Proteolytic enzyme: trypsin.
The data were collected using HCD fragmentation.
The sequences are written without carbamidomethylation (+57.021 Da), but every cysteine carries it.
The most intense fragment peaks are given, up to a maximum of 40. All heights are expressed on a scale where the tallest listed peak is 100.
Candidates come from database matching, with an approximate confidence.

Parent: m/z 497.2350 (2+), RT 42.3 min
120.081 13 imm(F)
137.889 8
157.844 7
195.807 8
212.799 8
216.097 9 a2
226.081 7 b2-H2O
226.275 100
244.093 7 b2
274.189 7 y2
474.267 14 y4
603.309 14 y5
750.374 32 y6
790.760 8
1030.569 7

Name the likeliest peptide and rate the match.
NEFEAEVR (high, 99%)

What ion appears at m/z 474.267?
The ion y4 accounts for m/z 474.267: the last 4 residues (AEVR), charge 1+.

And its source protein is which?
Uncharacterized protein (CHLRE_12g532050v5, A0A2K3D4W4, Chlamydomonas reinhardtii), residues 535 to 542.

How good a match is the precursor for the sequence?
The calculated m/z is 497.2354, so the error is -0.9 ppm.

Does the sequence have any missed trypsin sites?
None.